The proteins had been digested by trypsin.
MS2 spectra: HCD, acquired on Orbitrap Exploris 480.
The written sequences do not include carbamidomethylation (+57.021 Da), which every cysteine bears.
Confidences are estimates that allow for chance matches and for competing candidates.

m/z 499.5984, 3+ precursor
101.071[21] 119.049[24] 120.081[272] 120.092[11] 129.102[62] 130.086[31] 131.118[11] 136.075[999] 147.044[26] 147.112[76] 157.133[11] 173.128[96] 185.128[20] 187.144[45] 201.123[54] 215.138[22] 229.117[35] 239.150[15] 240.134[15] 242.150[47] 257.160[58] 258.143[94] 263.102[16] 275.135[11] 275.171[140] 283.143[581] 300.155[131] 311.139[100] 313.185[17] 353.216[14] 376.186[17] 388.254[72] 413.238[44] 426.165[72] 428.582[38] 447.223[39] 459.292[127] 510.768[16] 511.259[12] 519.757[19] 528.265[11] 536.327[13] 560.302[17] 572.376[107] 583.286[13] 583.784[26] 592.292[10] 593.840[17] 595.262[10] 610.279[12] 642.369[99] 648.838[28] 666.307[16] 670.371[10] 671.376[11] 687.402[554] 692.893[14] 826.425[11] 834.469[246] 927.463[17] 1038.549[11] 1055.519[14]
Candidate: SLLQQTFDRFNK (probable, 90%)
Calculated monoisotopic mass: 1495.7783 Da; Explained intensity: 16%; Observed mass: 1495.773 Da; Order not shown by the fragments: S1-L2, F7-N11
Fragment annotation:
101.071[21][imm Q] 119.049[24][?] 120.081[272][imm F] 120.092[11][?] 129.102[62][y1-H2O] 130.086[31][y1-NH3] 131.118[11][?] 136.075[999][?] 147.044[26][?] 147.112[76][y1] 157.133[11][?] 173.128[96][a2] 185.128[20][?] 187.144[45][?] 201.123[54][b2] 215.138[22][?] 229.117[35][?] 239.150[15][?] 240.134[15][?] 242.150[47][?] 257.160[58][?] 258.143[94][?] 263.102[16][?] 275.135[11][?] 275.171[140][?] 283.143[581][?] 300.155[131][?] 311.139[100][?] 313.185[17][?] 353.216[14][?] 376.186[17][?] 388.254[72][?] 413.238[44][?] 426.165[72][?] 428.582[38][?] 447.223[39][?] 459.292[127][?] 510.768[16][?] 511.259[12][?] 519.757[19][y8-NH3^2] 528.265[11][y8^2] 536.327[13][?] 560.302[17][?] 572.376[107][?] 583.286[13][y9-H2O^2] 583.784[26][y9-NH3^2] 592.292[10][y9^2] 593.840[17][?] 595.262[10][?] 610.279[12][?] 642.369[99][?] 648.838[28][y10^2] 666.307[16][?] 670.371[10][?] 671.376[11][b6] 687.402[554][?] 692.893[14][?] 826.425[11][y6] 834.469[246][?] 927.463[17][y7] 1038.549[11][?] 1055.519[14][y8]
Probably co-isolated: YFDIAIQK (2+, m/z 499.27): y2 at 275.171, b2 at 311.139, y3 at 388.254, b3 at 426.165, y4 at 459.292, y5 at 572.376, y6 at 687.402, y7 at 834.469